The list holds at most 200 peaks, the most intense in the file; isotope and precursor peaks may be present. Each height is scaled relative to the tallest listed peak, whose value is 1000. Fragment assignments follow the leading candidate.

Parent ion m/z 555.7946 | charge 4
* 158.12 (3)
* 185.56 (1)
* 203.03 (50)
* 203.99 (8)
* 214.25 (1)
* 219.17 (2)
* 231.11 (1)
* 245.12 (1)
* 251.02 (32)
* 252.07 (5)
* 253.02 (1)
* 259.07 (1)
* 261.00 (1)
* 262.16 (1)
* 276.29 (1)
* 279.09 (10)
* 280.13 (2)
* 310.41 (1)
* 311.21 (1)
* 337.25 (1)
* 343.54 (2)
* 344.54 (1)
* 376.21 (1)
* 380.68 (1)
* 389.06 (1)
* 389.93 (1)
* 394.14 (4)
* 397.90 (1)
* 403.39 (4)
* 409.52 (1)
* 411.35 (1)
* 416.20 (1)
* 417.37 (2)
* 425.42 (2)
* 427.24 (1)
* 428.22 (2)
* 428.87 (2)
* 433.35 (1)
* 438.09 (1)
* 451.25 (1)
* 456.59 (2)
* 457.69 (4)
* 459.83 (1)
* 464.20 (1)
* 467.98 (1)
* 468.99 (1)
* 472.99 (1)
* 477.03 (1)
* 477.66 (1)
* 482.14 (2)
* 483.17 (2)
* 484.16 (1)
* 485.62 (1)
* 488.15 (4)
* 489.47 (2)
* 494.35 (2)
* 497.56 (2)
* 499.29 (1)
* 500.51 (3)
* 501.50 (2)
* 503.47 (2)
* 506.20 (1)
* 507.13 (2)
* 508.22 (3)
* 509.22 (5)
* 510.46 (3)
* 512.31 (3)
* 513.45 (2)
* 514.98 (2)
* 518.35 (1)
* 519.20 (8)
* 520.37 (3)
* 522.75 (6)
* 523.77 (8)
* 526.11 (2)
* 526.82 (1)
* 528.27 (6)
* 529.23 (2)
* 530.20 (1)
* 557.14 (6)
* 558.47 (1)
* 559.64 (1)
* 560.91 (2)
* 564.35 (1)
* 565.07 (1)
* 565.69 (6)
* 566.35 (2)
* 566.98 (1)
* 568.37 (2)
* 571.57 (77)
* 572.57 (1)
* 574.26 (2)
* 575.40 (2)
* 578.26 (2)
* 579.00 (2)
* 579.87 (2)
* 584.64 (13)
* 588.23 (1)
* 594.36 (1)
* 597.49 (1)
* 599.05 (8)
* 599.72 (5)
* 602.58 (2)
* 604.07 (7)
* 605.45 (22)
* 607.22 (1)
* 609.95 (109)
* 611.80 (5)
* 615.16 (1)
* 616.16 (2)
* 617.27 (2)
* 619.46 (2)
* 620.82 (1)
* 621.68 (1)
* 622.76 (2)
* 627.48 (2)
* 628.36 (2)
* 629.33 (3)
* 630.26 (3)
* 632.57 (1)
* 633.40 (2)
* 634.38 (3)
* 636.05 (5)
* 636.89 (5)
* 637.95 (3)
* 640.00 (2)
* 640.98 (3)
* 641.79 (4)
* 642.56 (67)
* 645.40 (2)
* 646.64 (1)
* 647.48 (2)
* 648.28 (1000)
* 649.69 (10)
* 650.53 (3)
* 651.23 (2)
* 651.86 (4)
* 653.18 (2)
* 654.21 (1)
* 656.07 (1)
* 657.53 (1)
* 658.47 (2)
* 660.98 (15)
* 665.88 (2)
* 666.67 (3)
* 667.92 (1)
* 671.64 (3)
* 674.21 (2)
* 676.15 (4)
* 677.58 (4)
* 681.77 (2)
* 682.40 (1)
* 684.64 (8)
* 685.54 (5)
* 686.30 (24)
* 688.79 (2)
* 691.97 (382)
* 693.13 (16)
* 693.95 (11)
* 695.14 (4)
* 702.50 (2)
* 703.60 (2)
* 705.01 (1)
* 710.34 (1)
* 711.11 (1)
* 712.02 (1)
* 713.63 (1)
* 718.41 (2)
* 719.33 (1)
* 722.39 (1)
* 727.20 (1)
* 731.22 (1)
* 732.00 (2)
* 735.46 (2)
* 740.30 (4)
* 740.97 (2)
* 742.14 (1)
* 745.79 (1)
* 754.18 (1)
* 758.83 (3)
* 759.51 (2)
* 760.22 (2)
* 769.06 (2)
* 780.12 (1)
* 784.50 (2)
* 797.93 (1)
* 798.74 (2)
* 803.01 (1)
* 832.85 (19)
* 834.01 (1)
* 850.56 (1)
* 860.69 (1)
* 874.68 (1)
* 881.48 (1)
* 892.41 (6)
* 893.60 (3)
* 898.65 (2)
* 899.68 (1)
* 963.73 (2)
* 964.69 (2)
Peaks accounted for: {"571.57": "y15+++", "648.28": "y17+++ +DD", "251.02": "a2", "609.95": "b5 or y16+++", "691.97": "y18+++ or b18+++"}
Proposed peptide: FMDDTSRSIIRNVKGPVRE
Conf.: 0.90
Runners-up: -
Modified residues: none | Molecular formula: C94H158N30O30S | Theoretical neutral mass: 2219.1481 Da | Precursor mass error: +0.5 ppm | Matched intensity: 71% | Backbone bonds with an ion: 2 of 18 | Source protein: Small ribosomal subunit protein eS28A (rps2801, P0CT79) | Position in protein: 33-51 | Taxon: Schizosaccharomyces pombe | Neutral mass: 2219.149 Da | Order taken from the database: F1-M2, T5-E19

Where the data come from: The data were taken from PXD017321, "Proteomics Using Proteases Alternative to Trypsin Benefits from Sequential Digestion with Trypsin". The sample is from Schizosaccharomyces pombe OY26. Recorded for this sample: strain: oy26; material: whole cell lysate; extract: in-gel digest with GluC. The digestion used Glu-C. Setup: LTQ Orbitrap Elite, CID. Fragment masses are of low resolution, good to about 0.5 m/z.